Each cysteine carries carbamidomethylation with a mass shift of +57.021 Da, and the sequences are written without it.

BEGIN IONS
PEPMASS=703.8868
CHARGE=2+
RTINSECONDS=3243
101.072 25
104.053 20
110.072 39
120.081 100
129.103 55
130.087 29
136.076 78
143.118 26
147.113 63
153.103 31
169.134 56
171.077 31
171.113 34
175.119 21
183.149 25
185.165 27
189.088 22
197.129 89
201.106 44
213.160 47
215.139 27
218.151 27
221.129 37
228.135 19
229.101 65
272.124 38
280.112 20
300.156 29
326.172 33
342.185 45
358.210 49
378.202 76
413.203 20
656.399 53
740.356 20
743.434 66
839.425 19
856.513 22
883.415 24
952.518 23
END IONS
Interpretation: PMILLVGQYSTGK
Match confidence: 90%
Runners-up: none
Modified residues: none
Chemical formula: C64H107N15O18S
Calculated monoisotopic mass: 1405.7639 Da
Mass error: -3.5 ppm
Bond coverage: 6 of 12
Measured neutral mass: 1405.759 Da
Identified fragments: Imm-Y (136.076) | b2 (229.101) | y1 (147.113) | y1-H2O (129.103) | b3 (342.185) | a2 (201.106) | y1-NH3 (130.087) | Imm-Q (101.072) | y9 (952.518) | Imm-M (104.053) | y7 (740.356) | y8 (839.425)

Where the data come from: Protease for the digest: trypsin. Precursor fragmentation: HCD.